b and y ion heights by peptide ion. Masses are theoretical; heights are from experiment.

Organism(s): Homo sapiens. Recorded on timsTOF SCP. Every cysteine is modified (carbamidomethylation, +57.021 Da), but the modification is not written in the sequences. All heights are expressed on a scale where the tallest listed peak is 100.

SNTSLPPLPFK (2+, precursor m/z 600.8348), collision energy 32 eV
moz:202.082 | ab:21 | label:b2; moz:294.181 | ab:14 | label:y2; moz:303.130 | ab:19 | label:b3; moz:390.162 | ab:23 | label:b4; moz:391.234 | ab:32 | label:y3; moz:503.246 | ab:50 | label:b5; moz:504.318 | ab:18 | label:y4; moz:600.299 | ab:15 | label:b6; moz:601.371 | ab:35 | label:y5; moz:698.424 | ab:100 | label:y6
moz:810.436 | ab:16 | label:b8; moz:811.508 | ab:13 | label:y7; moz:898.540 | ab:20 | label:y8; moz:999.587 | ab:10 | label:y9

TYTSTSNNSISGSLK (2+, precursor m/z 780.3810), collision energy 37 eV
moz:265.118 | ab:68 | label:b2; moz:404.250 | ab:96 | label:y4; moz:491.282 | ab:100 | label:y5; moz:691.398 | ab:48 | label:y7; moz:1006.516 | ab:80 | label:y10; moz:1107.564 | ab:79 | label:y11; moz:1194.596 | ab:62 | label:y12

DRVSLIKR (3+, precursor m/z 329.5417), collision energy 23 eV
moz:272.135 | ab:53 | label:b2; moz:303.214 | ab:100 | label:y2; moz:416.298 | ab:33 | label:y3; moz:458.236 | ab:83 | label:b4; moz:571.320 | ab:63 | label:b5; moz:616.414 | ab:47 | label:y5

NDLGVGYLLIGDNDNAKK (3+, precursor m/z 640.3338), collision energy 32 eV
moz:230.077 | ab:4 | label:b2; moz:343.161 | ab:36 | label:b3; moz:400.183 | ab:35 | label:b4; moz:460.288 | ab:19 | label:y4; moz:487.749 | ab:26 | label:y9²⁺; moz:499.251 | ab:28 | label:b5; moz:556.273 | ab:40 | label:b6; moz:575.315 | ab:20 | label:y5; moz:600.833 | ab:37 | label:y11²⁺; moz:682.364 | ab:28 | label:y12²⁺
moz:689.358 | ab:34 | label:y6; moz:710.875 | ab:100 | label:y13²⁺; moz:719.336 | ab:10 | label:b7; moz:760.409 | ab:51 | label:y14²⁺; moz:788.920 | ab:26 | label:y15²⁺; moz:804.385 | ab:37 | label:y7; moz:832.420 | ab:34 | label:b8; moz:845.462 | ab:32 | label:y16²⁺; moz:861.406 | ab:19 | label:y8; moz:945.504 | ab:35 | label:b9
moz:974.490 | ab:21 | label:y9; moz:1058.588 | ab:10 | label:b10; moz:1200.658 | ab:7 | label:y11

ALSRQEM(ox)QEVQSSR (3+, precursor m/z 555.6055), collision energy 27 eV
moz:239.124 | ab:10 | label:y4²⁺; moz:262.151 | ab:4 | label:y2; moz:272.160 | ab:5 | label:b3; moz:278.664 | ab:7 | label:b5²⁺; moz:288.659 | ab:7 | label:y5²⁺; moz:343.185 | ab:10 | label:b6²⁺; moz:349.183 | ab:24 | label:y3; moz:353.180 | ab:4 | label:y6²⁺; moz:416.703 | ab:24 | label:b7²⁺; moz:417.209 | ab:10 | label:y7²⁺
moz:428.262 | ab:9 | label:b4; moz:477.242 | ab:86 | label:y4; moz:480.732 | ab:28 | label:b8²⁺; moz:490.727 | ab:10 | label:y8²⁺; moz:545.253 | ab:26 | label:b9²⁺; moz:555.248 | ab:7 | label:y9²⁺; moz:556.320 | ab:19 | label:b5; moz:576.310 | ab:100 | label:y5; moz:594.788 | ab:3 | label:b10²⁺; moz:619.278 | ab:5 | label:y10²⁺
moz:658.817 | ab:4 | label:b11²⁺; moz:685.363 | ab:23 | label:b6; moz:697.328 | ab:10 | label:y11²⁺; moz:702.333 | ab:3 | label:b12²⁺; moz:705.353 | ab:26 | label:y6; moz:740.844 | ab:96 | label:y12²⁺; moz:745.849 | ab:5 | label:b13²⁺; moz:797.386 | ab:12 | label:y13²⁺; moz:832.398 | ab:28 | label:b7; moz:833.411 | ab:11 | label:y7
moz:960.457 | ab:10 | label:b8; moz:980.447 | ab:6 | label:y8; moz:1089.499 | ab:9 | label:b9; moz:1109.489 | ab:2 | label:y9; moz:1188.568 | ab:3 | label:b10

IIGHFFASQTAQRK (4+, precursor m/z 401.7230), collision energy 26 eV
moz:216.140 | ab:89 | label:y3²⁺; moz:393.719 | ab:73 | label:b7²⁺; moz:409.728 | ab:44 | label:y7²⁺; moz:431.272 | ab:73 | label:y3; moz:445.246 | ab:46 | label:y8²⁺; moz:501.264 | ab:83 | label:b9²⁺; moz:502.310 | ab:100 | label:y4; moz:518.780 | ab:86 | label:y9²⁺; moz:592.315 | ab:66 | label:y10²⁺; moz:603.357 | ab:64 | label:y5
moz:660.844 | ab:64 | label:y11²⁺; moz:689.355 | ab:68 | label:y12²⁺; moz:715.393 | ab:26 | label:b6; moz:731.416 | ab:46 | label:y6; moz:818.448 | ab:56 | label:y7; moz:889.485 | ab:28 | label:y8; moz:1001.520 | ab:16 | label:b9